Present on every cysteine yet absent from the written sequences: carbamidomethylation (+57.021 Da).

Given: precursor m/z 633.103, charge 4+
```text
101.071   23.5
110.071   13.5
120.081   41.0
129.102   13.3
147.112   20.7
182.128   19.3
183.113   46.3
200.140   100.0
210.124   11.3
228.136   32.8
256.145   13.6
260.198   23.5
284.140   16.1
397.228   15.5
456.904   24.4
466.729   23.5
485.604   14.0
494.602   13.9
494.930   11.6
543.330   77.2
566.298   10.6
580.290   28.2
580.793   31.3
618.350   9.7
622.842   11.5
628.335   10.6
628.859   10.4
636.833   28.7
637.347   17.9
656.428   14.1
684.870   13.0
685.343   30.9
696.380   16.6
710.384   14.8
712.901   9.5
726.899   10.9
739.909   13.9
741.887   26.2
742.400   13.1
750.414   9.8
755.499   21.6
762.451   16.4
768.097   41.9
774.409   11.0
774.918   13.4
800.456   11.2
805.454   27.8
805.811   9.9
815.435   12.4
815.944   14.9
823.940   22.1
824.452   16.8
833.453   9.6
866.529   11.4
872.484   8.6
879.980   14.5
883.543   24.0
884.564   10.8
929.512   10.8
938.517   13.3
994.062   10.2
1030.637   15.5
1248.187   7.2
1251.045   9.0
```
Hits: {"QVPAHARDFHINLFQVLPWLK": "very likely"}
Modifications: none; Molecular formula: C121H181N33O27; Theoretical neutral mass: 2528.3805 Da; Matched intensity: 53%; Protein match: Complement factor B (CFB, P00751); Location: 733-753; Taxon: Homo sapiens; Order not shown by the fragments: Q1-V2, P3-H10, N12-F14, Q15-L17, P18-W19
Fragment annotation: 147.112 [y1], 260.198 [y2], 543.330 [y4], 883.543 [y7], 768.097 [y19+++], 228.136 [b2], 580.290 [b10++], 636.833 [b11++], 823.940 [b14++], 129.102 [y1-H2O], 866.529 [y7-NH3], 210.124 [b2-H2O], 742.400 [b7-H2O], 685.343 [b12-NH3++], 741.887 [b13-NH3++], 101.071 [a1], 200.140 [a2], 256.145 [PW-CO internal], 284.140 [PW internal], 397.228 [LPW internal], 110.071 [Imm-H], 120.081 [Imm-F], 580.793 [b10++ 13C]

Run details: organism=Homo sapiens. Digest: trypsin. Fragmentation | HCD.